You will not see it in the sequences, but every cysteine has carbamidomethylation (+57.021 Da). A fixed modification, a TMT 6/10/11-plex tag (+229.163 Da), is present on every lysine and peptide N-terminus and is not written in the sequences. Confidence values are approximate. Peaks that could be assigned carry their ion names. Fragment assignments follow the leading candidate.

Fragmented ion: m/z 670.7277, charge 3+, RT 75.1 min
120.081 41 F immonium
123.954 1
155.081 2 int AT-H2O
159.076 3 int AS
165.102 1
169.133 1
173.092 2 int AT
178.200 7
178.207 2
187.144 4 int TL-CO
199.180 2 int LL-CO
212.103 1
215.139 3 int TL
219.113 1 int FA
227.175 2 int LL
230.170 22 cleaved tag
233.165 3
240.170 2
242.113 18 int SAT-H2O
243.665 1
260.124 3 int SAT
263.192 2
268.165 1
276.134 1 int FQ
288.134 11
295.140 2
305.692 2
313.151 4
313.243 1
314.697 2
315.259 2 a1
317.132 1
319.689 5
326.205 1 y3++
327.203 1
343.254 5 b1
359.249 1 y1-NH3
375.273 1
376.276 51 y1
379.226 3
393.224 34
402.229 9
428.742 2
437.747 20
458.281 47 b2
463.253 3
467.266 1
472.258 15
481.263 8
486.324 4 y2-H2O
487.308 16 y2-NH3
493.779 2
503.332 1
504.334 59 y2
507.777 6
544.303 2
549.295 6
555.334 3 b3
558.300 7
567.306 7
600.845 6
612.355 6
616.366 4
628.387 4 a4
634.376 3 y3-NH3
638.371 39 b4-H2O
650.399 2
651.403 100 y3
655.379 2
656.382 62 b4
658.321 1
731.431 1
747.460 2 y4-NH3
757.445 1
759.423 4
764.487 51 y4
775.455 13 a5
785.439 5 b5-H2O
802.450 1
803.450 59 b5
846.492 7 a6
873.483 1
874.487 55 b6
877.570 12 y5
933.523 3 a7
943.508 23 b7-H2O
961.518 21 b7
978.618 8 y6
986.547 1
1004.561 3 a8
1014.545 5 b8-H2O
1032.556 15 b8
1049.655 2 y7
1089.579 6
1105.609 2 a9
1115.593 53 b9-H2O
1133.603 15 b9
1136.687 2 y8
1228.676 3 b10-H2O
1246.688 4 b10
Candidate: LDPTFASATLLFQK
ID confidence: secure
Theoretical neutral mass: 2009.1603 Da
Share of listed intensity explained: 80%
Bond coverage: 13 of 13
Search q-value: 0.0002
Measured neutral mass: 2009.161 Da
Order taken from the database: none

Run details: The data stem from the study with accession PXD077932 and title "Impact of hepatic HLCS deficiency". The sample material stems from Mus musculus. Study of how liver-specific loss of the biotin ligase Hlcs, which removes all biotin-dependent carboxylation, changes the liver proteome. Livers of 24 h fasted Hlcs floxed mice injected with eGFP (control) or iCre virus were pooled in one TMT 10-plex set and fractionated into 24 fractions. Enzymatic digestion was performed using trypsin. The fragmentation method was HCD, and the measurements were made on Orbitrap Fusion Lumos.